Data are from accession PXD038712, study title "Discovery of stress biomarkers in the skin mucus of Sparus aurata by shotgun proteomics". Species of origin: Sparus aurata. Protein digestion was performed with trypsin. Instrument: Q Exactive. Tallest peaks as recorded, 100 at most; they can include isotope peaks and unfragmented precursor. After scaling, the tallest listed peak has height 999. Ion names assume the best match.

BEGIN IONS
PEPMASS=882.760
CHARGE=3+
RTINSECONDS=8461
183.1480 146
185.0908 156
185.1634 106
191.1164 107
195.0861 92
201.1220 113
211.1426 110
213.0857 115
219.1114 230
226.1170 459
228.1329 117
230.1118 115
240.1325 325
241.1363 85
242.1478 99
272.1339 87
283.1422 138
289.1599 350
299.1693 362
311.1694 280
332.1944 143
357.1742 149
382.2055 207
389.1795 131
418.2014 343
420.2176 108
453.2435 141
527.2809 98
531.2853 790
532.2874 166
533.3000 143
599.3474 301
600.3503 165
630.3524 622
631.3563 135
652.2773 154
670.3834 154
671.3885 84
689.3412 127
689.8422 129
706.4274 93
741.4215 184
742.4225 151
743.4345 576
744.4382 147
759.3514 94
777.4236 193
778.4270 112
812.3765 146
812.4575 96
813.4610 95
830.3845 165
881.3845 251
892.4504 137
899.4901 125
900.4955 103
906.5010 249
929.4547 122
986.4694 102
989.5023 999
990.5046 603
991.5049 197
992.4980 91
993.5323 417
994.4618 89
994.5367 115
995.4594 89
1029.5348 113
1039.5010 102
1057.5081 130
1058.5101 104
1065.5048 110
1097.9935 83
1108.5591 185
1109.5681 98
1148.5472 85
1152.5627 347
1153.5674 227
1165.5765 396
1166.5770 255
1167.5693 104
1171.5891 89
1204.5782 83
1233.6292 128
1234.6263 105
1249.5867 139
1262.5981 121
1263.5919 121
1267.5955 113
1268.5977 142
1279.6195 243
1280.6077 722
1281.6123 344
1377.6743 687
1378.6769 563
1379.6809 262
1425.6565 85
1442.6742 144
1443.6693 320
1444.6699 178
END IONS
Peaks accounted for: 289.1599 y2 +NR; 418.2014 y3 +E; 531.2853 y4 +L; 630.3524 y5 +V; 743.4345 y6 +L; 906.5010 y7 +Y; 993.5323 y8 +S; 1108.5591 y9 +D; 1165.5765 y10 +G; 1279.6195 y11 +N; 1442.6742 y12 +Y; 299.1693 b3 +AVQ; 527.2809 b5 +LD; 830.3845 b8 +SSE; 929.4547 b9 +V; 986.4694 b10 +G; 1057.5081 b11 +A; 1204.5782 b12 +F; 272.1339 y2-NH3; 1148.5472 y10-NH3; 1262.5981 y11-NH3; 1425.6565 y12-NH3; 812.3765 b8-H2O; 1039.5010 b11-H2O; 228.1329 VGA internal; 357.1742 QLD internal; 532.2874 y4 iso1; 631.3563 y5 iso1; 744.4382 y6 iso1; 994.5367 y8 iso1; 1058.5101 b11 iso1; 1109.5681 y9 iso1; 1166.5770 y10 iso1; 1263.5919 y11-NH3 iso1
Candidate: AVQLDSSEVGAFYNGDSYLVLENR
Conf.: 0.99
Modifications: none | Formula: C116H176N30O41 | Cleavages seen: 17 of 23 | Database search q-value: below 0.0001 | Taxon: Sparus aurata | Order taken from the database: A1-Q3, L4-D5, S6-E8, N23-R24